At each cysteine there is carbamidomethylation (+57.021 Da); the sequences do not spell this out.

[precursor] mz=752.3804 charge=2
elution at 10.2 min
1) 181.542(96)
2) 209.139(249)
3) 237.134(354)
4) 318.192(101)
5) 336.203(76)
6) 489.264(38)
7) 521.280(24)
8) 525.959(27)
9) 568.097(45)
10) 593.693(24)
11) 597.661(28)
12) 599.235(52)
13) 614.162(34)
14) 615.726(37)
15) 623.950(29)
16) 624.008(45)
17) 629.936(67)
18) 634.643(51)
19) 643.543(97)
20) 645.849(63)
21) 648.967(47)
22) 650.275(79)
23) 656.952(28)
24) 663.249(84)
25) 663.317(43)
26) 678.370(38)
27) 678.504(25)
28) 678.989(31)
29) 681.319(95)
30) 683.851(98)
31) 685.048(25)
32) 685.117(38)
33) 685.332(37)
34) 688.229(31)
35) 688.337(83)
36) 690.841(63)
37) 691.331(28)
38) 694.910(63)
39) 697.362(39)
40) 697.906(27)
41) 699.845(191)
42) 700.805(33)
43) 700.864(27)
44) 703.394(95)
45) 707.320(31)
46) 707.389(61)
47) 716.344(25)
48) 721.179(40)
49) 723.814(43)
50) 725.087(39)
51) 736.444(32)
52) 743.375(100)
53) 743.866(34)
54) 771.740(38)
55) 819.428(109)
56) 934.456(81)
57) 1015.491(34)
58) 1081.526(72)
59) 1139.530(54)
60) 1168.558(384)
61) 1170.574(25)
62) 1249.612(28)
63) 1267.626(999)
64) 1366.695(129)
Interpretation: HVVSFDSSRPTSGK [99%]
Modified residues: none
Bonds covered: 7 of 13
Precursor neutral mass: 1502.746 Da
Residues whose order the peaks leave open: S7-R9, P10-K14
Identified fragments: 209.139 = a2, 237.134 = b2, 318.192 = b3-H2O, 336.203 = b3, 489.264 = y5, 683.851 = y13(2+), 685.332 = b6, 743.375 = p-H2O(2+), 743.866 = p-NH3(2+), 819.428 = y8, 934.456 = y9, 1015.491 = b9, 1081.526 = y10, 1168.558 = y11, 1249.612 = y12-H2O, 1267.626 = y12, 1366.695 = y13

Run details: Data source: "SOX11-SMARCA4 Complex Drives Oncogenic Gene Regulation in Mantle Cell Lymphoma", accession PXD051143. Material from Homo sapiens was analysed. Sample details: strain: JVM2; material: nuclear protein extract; genotype: BioID2-SOX11 fusion; treatment: doxycycline 0.1 ug/mL and biotin 50 uM; time: 24 h; extract: streptavidin pull-down of biotinylated proteins. Proteolysis was carried out with trypsin. MS instrument: Orbitrap Fusion Lumos | fragmentation: HCD.